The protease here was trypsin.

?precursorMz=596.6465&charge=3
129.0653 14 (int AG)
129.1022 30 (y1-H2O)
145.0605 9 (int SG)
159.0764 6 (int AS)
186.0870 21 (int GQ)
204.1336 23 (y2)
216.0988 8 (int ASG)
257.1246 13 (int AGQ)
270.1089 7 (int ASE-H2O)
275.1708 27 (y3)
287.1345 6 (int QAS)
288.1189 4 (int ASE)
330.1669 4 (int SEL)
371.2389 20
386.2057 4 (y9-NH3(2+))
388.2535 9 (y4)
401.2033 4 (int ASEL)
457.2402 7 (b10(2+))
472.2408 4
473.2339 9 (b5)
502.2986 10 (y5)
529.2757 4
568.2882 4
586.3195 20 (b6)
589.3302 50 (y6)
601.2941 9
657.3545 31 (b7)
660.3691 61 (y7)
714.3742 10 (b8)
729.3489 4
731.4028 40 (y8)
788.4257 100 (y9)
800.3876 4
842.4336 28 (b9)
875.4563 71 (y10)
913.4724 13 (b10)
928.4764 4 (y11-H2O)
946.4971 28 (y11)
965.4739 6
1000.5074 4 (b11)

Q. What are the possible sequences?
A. GKASELAGQASGAASNIAGK, secure, 99%

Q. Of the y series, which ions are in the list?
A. y2, y3, y4, y5, y6, y7, y8, y9, y10 and y11.

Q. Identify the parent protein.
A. LEA domain protein (SMACR_05938, A0A8S8ZK75), residues 112 to 131.

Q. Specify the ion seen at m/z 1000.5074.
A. The annotation at m/z 1000.5074 is b11, which stands for the first 11 residues (GKASELAGQAS), charge 1+.

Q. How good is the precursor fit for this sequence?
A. By calculation the m/z is 596.6464, which means an error of +0.2 ppm.